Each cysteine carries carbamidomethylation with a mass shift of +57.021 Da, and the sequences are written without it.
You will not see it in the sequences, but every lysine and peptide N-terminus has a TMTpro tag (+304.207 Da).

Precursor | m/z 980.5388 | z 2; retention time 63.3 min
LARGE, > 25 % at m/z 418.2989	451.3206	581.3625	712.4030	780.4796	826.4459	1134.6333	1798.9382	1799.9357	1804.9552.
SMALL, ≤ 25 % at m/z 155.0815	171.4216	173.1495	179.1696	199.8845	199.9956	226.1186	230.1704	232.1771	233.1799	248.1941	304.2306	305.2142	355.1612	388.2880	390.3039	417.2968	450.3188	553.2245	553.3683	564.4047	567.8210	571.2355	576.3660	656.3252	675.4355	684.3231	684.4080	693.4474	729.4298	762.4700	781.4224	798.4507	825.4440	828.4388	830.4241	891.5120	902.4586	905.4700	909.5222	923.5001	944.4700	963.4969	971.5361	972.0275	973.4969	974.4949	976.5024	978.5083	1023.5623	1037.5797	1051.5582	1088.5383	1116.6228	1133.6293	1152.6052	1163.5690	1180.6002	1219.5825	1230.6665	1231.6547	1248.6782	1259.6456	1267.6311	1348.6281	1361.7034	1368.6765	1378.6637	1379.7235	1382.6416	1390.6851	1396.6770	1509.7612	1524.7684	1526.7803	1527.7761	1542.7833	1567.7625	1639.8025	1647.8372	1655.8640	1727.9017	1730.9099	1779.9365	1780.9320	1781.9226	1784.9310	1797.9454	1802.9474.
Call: LYMNPGAESELK (99%)
Modified residues: only the fixed ones | Chemical formula: C75[13C]14H144N16[15N]4O26S | Precursor mass error: -0.1 ppm | Cleavages seen: 10 of 11 | Protein match: Intermembrane lipid transfer protein VPS13C (Vps13c, Q8BX70) | Protein positions: 305-316 | Species: Mus musculus
Peak identities:
1134.6333 y8+
826.4459 b4+
418.2989 b1+
581.3625 b2+
451.3206 y1+
712.4030 b3+
780.4796 y4+
1542.7833 y11+
1248.6782 y9+
564.4047 y2+
972.0275 precursor-NH3++
390.3039 a1+
305.2142 intact tag
1180.6002 b8+
1396.6770 b10+
1379.7235 y10+
909.5222 y5+
1509.7612 b11+
798.4507 a4+
1037.5797 y7+
971.5361 precursor-H2O++
1051.5582 b7+
693.4474 y3+
684.4080 a3+
1116.6228 y8-H2O+
553.3683 a2+
1267.6311 b9+
355.1612 internal PGAE
567.8210 y8++
923.5001 b5+
1231.6547 y9-NH3+
1378.6637 b10-H2O+
1230.6665 y9-H2O+
891.5120 y5-H2O+
1023.5623 a7+
571.2355 internal PGAESE
226.1186 internal PGA
963.4969 b6-NH3+
675.4355 y3-H2O+
155.0815 internal PG
1152.6052 a8+
1361.7034 y10-H2O+
1524.7684 y11-H2O+
1368.6765 a10+
762.4700 y4-H2O+
1163.5690 b8-NH3+

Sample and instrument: Sample origin: Mus musculus. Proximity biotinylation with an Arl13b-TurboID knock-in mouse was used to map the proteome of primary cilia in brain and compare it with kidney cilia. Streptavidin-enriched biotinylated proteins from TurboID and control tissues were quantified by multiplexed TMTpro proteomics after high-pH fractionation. Protein digestion was performed with trypsin. Frag. method: HCD.